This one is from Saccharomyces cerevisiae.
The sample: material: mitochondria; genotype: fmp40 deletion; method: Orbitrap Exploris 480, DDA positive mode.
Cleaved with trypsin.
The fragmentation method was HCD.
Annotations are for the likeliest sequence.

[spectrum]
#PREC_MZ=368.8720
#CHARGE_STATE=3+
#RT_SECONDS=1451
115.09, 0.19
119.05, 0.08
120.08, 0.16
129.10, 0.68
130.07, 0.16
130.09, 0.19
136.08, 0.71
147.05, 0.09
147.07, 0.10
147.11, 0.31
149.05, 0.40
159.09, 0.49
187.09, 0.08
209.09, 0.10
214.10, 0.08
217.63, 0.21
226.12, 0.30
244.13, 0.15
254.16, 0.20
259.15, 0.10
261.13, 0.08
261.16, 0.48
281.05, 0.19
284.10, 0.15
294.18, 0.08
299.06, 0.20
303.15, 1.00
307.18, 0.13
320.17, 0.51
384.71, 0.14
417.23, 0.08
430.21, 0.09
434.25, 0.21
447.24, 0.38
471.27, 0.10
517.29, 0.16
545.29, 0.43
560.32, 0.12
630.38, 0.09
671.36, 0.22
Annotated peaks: y1-H2O 129.10, y1-NH3 130.09, imm Y 136.08, y1 147.11, imm W 159.09, internal PQ 226.12, y2-NH3 244.13, internal RP 254.16, y2 261.16, b2-NH3 303.15, b2 320.17, y6-NH3++ 384.71, b3 417.23, y3-NH3 430.21, y3 447.24, y7++ 471.27, a4 517.29, b4 545.29, y4 560.32, y5-NH3 671.36
Peptide: YRPQLWNK [confident]
Mods: none | Precursor mass error: +5.9 ppm | Bonds covered: 7 of 7 | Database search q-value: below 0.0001 | From protein: Probable oxidoreductase AIM17 (AIM17, P23180) | Residues: 142-149 | Protein's organism: Saccharomyces cerevisiae | Measured neutral mass: 1103.594 Da